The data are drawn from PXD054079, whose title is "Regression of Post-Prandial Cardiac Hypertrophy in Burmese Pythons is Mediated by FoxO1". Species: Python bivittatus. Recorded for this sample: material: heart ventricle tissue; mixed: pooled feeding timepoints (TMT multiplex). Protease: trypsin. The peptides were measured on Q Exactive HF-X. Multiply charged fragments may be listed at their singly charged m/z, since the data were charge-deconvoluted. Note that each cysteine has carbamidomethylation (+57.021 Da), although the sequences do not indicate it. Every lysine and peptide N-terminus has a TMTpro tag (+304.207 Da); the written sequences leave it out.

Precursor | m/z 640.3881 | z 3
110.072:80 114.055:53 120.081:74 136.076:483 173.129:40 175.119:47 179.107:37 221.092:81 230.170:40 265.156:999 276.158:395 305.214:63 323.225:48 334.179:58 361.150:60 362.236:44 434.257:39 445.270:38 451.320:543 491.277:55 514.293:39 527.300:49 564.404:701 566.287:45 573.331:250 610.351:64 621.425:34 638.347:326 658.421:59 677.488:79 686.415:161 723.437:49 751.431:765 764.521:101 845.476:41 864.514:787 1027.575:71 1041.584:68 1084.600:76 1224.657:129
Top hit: EGFILYGASILK
Probability correct: 99%
Molecular formula: C79[13C]14H149N15[15N]4O23; Matched intensity: 63%; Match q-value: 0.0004; Protein's organism: Python bivittatus; Stretches of unproven order: none
Ions assigned: 120.081 -> immonium F; 136.076 -> immonium Y; 221.092 -> int(YG); 305.214 -> whole tag; 434.257 -> b1; 451.320 -> y1; 491.277 -> b2; 564.404 -> y2; 610.351 -> a3; 638.347 -> b3; 677.488 -> y3; 723.437 -> a4; 751.431 -> b4; 764.521 -> y4; 864.514 -> b5; 1027.575 -> b6; 1084.600 -> b7; 1224.657 -> b9-H2O